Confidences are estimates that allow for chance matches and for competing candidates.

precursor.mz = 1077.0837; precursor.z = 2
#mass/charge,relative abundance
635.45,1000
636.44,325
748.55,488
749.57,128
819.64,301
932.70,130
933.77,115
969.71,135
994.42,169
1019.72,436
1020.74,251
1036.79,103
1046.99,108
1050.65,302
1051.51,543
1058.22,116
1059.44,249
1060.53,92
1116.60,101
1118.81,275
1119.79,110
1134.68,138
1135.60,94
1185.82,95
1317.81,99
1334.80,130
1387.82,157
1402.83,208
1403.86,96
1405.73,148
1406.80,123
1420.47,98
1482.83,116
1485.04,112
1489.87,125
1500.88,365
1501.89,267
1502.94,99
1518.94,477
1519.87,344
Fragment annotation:
635.45  y5
748.55  y6
1518.94  b16
1019.72  y9
1500.88  b16-H2O
1519.87  b16 isotope
636.44  y5 isotope
819.64  y7
1118.81  y10
1020.74  y9 isotope
1402.83  y14
1387.82  b15-H2O
1405.73  b15
1134.68  b12
932.70  y8
1334.80  b14
749.57  y6 isotope
1489.87  y15
1406.80  b15 isotope
1119.79  y10 isotope
1116.60  b12-H2O
1317.81  b14-NH3
1403.86  y14 isotope
1135.60  b12 isotope
Sequence: FSITSQSGGGLVSLALPLDYK (good, 90%)
Modifications: none | Chemical formula: C98H157N23O31 | Calculated monoisotopic mass: 2152.1416 Da | Precursor error: +5.2 ppm | Cleavages seen: 8 of 20 | Protein match: Cadherin EGF LAG seven-pass G-type receptor 2 (Celsr2, Q9R0M0) | Location: 656-676 | Taxon: Mus musculus | Order taken from the database: F1-Q6, G8-L11, P17-K21

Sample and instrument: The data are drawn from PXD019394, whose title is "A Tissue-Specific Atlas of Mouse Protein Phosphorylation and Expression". Sample origin: Mus musculus. The enzyme used for digestion was trypsin. The spectra come from LTQ Orbitrap, and fragmentation was by CID. Fragment m/z values are accurate only to about 0.5.